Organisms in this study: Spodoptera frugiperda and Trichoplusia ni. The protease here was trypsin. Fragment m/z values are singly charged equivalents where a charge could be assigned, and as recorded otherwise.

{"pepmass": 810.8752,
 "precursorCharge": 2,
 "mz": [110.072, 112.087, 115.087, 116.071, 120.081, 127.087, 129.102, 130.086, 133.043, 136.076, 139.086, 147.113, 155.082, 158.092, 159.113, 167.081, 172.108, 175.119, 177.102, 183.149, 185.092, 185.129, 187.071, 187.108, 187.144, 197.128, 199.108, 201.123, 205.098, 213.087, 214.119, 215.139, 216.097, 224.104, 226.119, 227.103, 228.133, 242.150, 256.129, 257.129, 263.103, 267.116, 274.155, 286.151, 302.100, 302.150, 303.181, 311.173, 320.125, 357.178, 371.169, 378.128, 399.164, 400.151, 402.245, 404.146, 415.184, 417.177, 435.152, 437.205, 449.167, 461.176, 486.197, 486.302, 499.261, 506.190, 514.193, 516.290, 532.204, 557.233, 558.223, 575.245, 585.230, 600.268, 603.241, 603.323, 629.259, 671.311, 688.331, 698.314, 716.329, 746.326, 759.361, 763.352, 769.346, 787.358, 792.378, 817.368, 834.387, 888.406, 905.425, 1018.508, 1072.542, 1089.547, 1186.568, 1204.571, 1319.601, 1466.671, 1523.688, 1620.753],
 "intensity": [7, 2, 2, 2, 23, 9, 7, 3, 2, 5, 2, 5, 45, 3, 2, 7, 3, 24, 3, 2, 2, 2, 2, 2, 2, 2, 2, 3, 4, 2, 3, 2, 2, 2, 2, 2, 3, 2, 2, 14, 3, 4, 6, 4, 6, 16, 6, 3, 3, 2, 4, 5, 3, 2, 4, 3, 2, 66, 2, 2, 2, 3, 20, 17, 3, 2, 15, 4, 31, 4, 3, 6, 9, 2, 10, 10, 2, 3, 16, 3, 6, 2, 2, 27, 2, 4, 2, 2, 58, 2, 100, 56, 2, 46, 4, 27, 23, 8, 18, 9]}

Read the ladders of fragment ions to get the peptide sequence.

The precursor ion (m/z 810.8752, charge 2+) has a neutral mass of 1619.736 Da.

The y-ion series, read from the C-terminus, with a start of 19.018 (water plus a proton):
y1 175.119: +156.101 = R
y2 303.181: +128.062 = Q
y3 402.245: +99.064 = V
y4 516.290: +114.045 = N
y5 603.323: +87.033 = S
y6 763.352: +160.029 = C(+57.02)
y7 834.387: +71.035 = A
y8 905.425: +71.038 = A
y9 1018.508: +113.083 = L/I
y10 1089.547: +71.039 = A
y11 1204.571: +115.024 = D
y12 1319.601: +115.030 = D
y13 1466.671: +147.070 = F
y14 1523.688: +57.017 = G
Last y ion to MH+: 97.06 = P

b ladder from the N-terminus, baseline proton = 1.007:
b2 155.082: +154.075 = a gap that could be G + P
b3 302.150: +147.068 = F
b4 417.177: +115.027 = D
b5 532.204: +115.027 = D
b6 603.241: +71.037 = A
b7 716.329: +113.088 = L/I
b8 787.358: +71.029 = A

The matched peptide is PGFDDALAAC[Carbamidomethyl]SNVQR, calculated mass 1619.736 Da. The steps do not tell L from I, so the letters chosen there are not shown by the ladders.

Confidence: firm, 99%
Marked peaks:
| m/z | ion |
|---|---|
| 175.119 | y1 |
| 303.181 | y2 |
| 402.245 | y3 |
| 516.290 | y4 |
| 603.323 | y5 |
| 763.352 | y6 |
| 834.387 | y7 |
| 905.425 | y8 |
| 1018.508 | y9 |
| 1089.547 | y10 |
| 1204.571 | y11 |
| 1319.601 | y12 |
| 1466.671 | y13 |
| 1523.688 | y14 |
| 155.082 | b2 |
| 302.150 | b3 |
| 417.177 | b4 |
| 532.204 | b5 |
| 603.241 | b6 |
| 716.329 | b7 |
| 787.358 | b8 |
| 158.092 | y1-NH3 |
| 286.151 | y2-NH3 |
| 499.261 | y4-NH3 |
| 746.326 | y6-NH3 |
| 817.368 | y7-NH3 |
| 888.406 | y8-NH3 |
| 1186.568 | y11-H2O |
| 399.164 | b4-H2O |
| 514.193 | b5-H2O |
| 585.230 | b6-H2O |
| 698.314 | b7-H2O |
| 769.346 | b8-H2O |
| 127.087 | a2 |
| 274.155 | a3 |
| 575.245 | a6 |
| 688.331 | a7 |
| 1620.753 | precursor |
| 177.102 | int. GF-CO |
| 185.129 | int. AL |
| 187.071 | int. DA |
| 205.098 | int. GF |
| 214.119 | int. NV |
| 228.133 | int. VQ |
| 263.103 | int. FD |
| 302.100 | int. DDA |
| 320.125 | int. GFD |
| 378.128 | int. FDD |
| 415.184 | int. DDAL |
| 435.152 | int. GFDD |
| 449.167 | int. FDDA |
| 112.087 | Imm-R-NH3 |
| 120.081 | Imm-F |
| 133.043 | Imm-C(cam) |